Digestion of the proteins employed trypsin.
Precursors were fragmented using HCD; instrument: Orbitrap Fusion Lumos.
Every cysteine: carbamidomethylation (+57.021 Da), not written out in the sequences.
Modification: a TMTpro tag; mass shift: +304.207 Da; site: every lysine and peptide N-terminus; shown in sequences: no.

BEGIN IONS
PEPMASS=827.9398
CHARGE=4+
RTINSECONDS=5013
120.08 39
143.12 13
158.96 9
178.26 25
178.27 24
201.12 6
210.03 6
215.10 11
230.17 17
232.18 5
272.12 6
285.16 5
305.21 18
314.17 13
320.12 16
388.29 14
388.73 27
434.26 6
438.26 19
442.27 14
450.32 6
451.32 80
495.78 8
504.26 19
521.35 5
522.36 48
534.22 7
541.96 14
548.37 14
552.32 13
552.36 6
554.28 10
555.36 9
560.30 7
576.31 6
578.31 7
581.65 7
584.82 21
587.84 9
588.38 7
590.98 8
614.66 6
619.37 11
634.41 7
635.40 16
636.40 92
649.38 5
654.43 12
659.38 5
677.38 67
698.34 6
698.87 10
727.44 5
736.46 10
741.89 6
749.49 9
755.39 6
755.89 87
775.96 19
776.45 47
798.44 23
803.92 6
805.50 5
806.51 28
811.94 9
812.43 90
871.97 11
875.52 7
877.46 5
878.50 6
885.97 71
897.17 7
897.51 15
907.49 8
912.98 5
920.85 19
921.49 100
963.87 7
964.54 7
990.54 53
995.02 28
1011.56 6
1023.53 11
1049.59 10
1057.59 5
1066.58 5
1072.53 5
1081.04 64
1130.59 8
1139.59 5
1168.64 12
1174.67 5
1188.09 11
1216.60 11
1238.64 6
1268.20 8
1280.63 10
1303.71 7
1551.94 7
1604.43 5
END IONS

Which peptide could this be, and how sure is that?
  HLVGGERDPMNLFAFGDVDGAGINAK - high

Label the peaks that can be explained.
b14^2+ 921.49
y3 636.40
b12^2+ 812.43
b11^2+ 755.89
y1 451.32
b13^2+ 885.97
b17^2+ 1081.04
y2 522.36
immonium F 120.08
b15^2+ 995.02
y5 806.51
b8^2+ 584.82
b11^3+ 504.26
cleaved tag 305.21
FGD internal 320.12
b6 897.51
b1 442.27
b12^3+ 541.96
b8 1168.64
b3 654.43
b20^2+ 1216.60
b19^2+ 1188.09
y3-NH3 619.37
b16^2+ 1023.53
DV internal 215.10
b10^2+ 698.87
b22^2+ 1280.63
y8 1049.59
b2 555.36
y4 749.49
b13^3+ 590.98
b14^3+ 614.66
b12-NH3^2+ 803.92
GDV internal 272.12
b8-NH3^2+ 576.31
b13-NH3^2+ 877.46
b17-NH3^2+ 1072.53
b14-NH3^2+ 912.98
GIN internal 285.16

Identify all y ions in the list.
y1, y2, y3, y4, y5 and y8.

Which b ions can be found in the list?
b1, b2, b3, b6, b8, b10, b11, b12, b13, b14, b15, b16, b17, b19, b20 and b22.